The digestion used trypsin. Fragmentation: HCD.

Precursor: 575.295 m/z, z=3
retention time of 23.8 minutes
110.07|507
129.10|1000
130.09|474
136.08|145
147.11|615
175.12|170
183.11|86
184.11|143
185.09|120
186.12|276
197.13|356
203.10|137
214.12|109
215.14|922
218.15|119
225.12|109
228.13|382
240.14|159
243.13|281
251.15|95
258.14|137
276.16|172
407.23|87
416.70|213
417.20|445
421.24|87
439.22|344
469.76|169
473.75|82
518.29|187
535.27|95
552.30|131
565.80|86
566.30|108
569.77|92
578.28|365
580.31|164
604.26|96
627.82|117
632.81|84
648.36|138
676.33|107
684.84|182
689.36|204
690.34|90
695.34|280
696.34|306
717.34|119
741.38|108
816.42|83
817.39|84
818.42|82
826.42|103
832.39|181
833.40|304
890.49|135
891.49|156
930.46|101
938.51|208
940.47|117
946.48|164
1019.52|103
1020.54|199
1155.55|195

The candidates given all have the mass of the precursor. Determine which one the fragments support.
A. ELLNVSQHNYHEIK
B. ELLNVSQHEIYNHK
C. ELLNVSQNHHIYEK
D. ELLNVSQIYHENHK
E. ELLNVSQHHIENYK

C fits best. The matched b and y ions number 9 for A, 8 for B, 13 for C, 8 for D and 8 for E.

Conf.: near certain, 99%
Assignments: 110.07 imm H, 129.10 y_1-H2O, 130.09 y_1-NH3, 136.08 imm Y, 147.11 y_1, 186.12 internal-NV-CO, 214.12 internal-NV, 215.14 a_2, 225.12 b_2-H2O, 228.13 internal-LN, 243.13 b_2, 251.15 internal-HI, 258.14 y_2-H2O, 276.16 y_2, 439.22 y_3, 552.30 y_4, 569.77 y_9-NH3++, 578.28 y_9++, 627.82 y_10++, 676.33 y_11-NH3++, 684.84 y_11++, 689.36 y_5, 741.38 y_12++, 826.42 y_6, 940.47 y_7, 1155.55 y_9